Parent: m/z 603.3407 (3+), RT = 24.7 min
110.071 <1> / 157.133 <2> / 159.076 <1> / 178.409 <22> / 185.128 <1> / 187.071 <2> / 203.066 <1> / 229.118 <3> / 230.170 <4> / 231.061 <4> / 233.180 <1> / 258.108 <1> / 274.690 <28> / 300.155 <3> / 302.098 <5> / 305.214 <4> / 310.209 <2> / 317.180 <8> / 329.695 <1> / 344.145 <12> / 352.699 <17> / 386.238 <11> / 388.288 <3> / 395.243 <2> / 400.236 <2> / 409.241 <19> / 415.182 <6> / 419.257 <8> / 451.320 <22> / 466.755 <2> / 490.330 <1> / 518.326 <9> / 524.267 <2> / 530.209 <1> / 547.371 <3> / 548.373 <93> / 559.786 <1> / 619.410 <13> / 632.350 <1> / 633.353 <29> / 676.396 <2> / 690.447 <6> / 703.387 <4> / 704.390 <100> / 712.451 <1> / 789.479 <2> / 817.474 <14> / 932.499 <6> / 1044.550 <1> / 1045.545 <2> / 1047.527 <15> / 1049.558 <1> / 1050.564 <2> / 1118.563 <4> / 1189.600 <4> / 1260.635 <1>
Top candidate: (+304.21)-NVDAIDDAAAPK(+304.21)
Chance of being right: 99%
Other candidates: none in contention
PTMs: a TMTpro tag on the N-terminus and a TMTpro tag on K12 | Formula: C66[13C]14H132N16[15N]4O26 | Intensity explained: 78% | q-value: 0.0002 | Organism: Homo sapiens | Precursor neutral mass: 1807.000 Da
Assigned peaks: {"b4": 704.390, "y2": 548.373, "b3": 633.353, "y2++": 274.690, "y1": 451.320, "b7": 1047.527, "b5": 817.474, "y3": 619.410, "internal IDD": 344.145, "b2": 518.326, "b1": 419.257, "internal DAID": 415.182, "b6": 932.499, "y4": 690.447, "internal DDA": 302.098, "b8": 1118.563, "b9": 1189.600, "internal DD": 231.061, "cleaved tag": 305.214, "internal ID": 229.118, "internal DAI": 300.155, "a4": 676.396, "a5": 789.479, "internal AI-CO": 157.133, "internal DA": 187.071, "y3++": 310.209, "internal DAA": 258.108, "internal DA-CO": 159.076, "internal DD-CO": 203.066, "b10": 1260.635, "a2": 490.330, "internal AI": 185.128}

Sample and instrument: The biological material was derived from Homo sapiens. Conditions of this sample: strain: HCT116; material: cell lysate; extract: soluble fraction after 48-58 °C heat gradient; multiplexed treatments: water control, O-acetyl-ADP-ribose, ADP-ribose, nicotinamide, NAD, AMP (1 mM each). Cleaved with trypsin. The mass spectrometer used was Orbitrap Fusion Lumos, with HCD as the fragmentation method.